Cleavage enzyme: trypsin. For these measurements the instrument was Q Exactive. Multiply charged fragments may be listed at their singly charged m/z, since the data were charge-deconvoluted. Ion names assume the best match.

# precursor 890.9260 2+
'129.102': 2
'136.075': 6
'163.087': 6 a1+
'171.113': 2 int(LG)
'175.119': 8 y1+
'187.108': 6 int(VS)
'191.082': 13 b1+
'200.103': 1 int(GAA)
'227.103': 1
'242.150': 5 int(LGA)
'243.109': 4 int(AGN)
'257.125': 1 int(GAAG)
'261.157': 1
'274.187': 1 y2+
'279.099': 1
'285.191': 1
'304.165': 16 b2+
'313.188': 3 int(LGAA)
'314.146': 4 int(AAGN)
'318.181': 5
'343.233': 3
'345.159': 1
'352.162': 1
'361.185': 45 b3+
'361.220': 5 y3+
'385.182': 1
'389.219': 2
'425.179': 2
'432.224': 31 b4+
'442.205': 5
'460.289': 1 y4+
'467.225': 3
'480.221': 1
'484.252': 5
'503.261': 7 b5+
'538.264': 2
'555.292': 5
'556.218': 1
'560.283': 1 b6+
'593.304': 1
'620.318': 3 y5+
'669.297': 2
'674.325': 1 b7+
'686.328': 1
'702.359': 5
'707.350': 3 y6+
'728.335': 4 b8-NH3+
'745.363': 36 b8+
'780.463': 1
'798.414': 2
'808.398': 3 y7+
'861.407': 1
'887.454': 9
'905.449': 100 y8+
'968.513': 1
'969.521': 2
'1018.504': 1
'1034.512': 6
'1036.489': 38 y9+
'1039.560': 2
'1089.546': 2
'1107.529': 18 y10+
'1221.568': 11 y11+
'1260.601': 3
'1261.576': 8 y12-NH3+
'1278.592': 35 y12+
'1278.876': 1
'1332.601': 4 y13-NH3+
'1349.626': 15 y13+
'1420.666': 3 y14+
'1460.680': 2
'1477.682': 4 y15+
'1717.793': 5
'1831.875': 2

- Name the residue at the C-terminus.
  R, arginine.

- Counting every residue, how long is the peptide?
  It contains 17 residues.

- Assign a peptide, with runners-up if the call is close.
  [+43.0058]-FLGAAGNAMPTSC[+57.0215]VSVR (0.90)

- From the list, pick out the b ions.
  b1, b2, b3, b4, b5, b6, b7 and b8.